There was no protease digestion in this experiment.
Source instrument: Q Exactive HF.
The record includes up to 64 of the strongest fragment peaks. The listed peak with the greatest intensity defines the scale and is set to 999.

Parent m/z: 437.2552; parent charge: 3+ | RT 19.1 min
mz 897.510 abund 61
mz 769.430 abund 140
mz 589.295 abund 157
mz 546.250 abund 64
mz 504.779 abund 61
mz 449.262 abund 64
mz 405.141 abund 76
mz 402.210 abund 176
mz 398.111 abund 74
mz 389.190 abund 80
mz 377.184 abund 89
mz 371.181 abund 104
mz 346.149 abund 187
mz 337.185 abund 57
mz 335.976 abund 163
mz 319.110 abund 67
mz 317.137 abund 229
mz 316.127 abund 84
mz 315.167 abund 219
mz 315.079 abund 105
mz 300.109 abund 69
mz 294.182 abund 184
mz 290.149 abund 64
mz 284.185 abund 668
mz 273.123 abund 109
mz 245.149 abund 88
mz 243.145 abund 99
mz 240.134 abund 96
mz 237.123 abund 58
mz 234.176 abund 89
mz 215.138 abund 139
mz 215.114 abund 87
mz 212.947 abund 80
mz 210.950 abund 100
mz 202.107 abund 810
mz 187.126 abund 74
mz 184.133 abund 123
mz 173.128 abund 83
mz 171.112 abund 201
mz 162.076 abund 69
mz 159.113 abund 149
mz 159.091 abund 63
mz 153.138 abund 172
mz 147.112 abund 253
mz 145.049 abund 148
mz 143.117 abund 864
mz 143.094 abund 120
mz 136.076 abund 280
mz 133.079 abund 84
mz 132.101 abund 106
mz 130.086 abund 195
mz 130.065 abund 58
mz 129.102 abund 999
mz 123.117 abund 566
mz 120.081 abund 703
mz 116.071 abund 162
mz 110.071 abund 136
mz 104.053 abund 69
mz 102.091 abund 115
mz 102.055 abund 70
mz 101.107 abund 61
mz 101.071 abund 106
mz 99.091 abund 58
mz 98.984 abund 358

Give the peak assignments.
147.112 -> y(1), 294.182 -> y(2), 769.430 -> y(6), 897.510 -> y(7), 449.262 -> y(7)(2+), 171.112 -> b(2), 129.102 -> y(1)-H2O, 130.086 -> y(1)-NH3, 504.779 -> y(8)-H2O(2+), 143.117 -> a(2), 377.184 -> internal YNV, 101.107 -> immonium K, 102.055 -> immonium E, 120.081 -> immonium F, 136.076 -> immonium Y

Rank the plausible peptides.
AVLEKYNVVFK
Reliability: 99%

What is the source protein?
Gamma-tubulin complex component 4 (TUBGCP4, Q9UGJ1), residues 470 to 480.

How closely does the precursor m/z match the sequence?
The deviation from the calculated m/z of 437.2553 is -0.3 ppm.

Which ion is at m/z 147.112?
The peak at m/z 147.112 belongs to y(1), i.e. the last residue (K), charge 1+.